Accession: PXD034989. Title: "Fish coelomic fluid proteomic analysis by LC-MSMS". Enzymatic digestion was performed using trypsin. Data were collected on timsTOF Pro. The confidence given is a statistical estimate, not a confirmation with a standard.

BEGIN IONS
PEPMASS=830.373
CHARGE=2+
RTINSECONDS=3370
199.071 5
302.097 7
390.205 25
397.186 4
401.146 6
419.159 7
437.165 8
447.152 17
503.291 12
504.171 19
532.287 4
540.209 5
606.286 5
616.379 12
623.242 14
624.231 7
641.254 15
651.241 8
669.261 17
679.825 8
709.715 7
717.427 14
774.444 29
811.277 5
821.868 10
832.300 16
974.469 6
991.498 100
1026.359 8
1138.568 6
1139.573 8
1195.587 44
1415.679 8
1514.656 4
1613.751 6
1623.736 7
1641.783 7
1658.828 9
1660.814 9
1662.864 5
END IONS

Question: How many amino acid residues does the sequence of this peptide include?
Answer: 15 residues long.

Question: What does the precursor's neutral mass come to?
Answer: The m/z less the proton mass (1.00728), all multiplied by 2, is 1658.731 Da.

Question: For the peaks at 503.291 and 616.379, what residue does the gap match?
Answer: Gap of 113.088 observed, consistent with residue mass 113.084 for leucine or isoleucine (L/I).

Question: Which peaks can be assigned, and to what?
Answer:
390.205: y3 +SQR
503.291: y4 +I
616.379: y5 +L
717.427: y6 +T
774.444: y7 +G
991.498: y9 +C[Carbamidomethyl]G
1138.568: y10 +F
1195.587: y11 +G
679.825: y12++ +Y
1415.679: y13 +G
302.097: b3 +EDG
669.261: b6 +YGF
974.469: y9-NH3
447.152: b4-H2O
504.171: b5-H2O
651.241: b6-H2O
811.277: b7-H2O
1026.359: b10-H2O
641.254: a6
821.868: precursor-NH3++
1139.573: y10 isotope

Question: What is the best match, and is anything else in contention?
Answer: EDGYGFC[Carbamidomethyl]GGTLISQR (0.99)

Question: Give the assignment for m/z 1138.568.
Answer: The peak at m/z 1138.568 is assigned to y10, which represents the last 10 residues (FCGGTLISQR), charge 1+.